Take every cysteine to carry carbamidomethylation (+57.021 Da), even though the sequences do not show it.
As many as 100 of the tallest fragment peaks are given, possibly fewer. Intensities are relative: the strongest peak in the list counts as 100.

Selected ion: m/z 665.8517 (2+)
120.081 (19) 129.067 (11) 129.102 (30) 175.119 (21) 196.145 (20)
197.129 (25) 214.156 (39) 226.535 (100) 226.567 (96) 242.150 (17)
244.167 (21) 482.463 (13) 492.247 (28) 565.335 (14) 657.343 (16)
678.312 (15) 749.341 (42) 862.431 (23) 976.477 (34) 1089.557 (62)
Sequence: QILNLAADSTER
Probability: 99%
Calculated monoisotopic mass: 1329.6888 Da
Precursor error: +0.0 ppm
Source protein: General negative regulator of transcription subunit 1 (FOMPIDRAFT_1059574, S8EB64)
Residues: 1440-1451
Precursor neutral mass: 1329.689 Da
Matched peaks: 175.119: y1 | 492.247: y4 | 678.312: y6 | 749.341: y7 | 862.431: y8 | 976.477: y9 | 1089.557: y10 | 242.150: b2 | 565.335: b5-NH3 | 214.156: a2 | 657.343: parent-NH3²⁺

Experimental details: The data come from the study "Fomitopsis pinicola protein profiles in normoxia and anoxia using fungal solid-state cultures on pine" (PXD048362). The sample derives from Fomitopsis pinicola. Proteins were subjected to digestion with trypsin. Instrument: Orbitrap Exploris 480.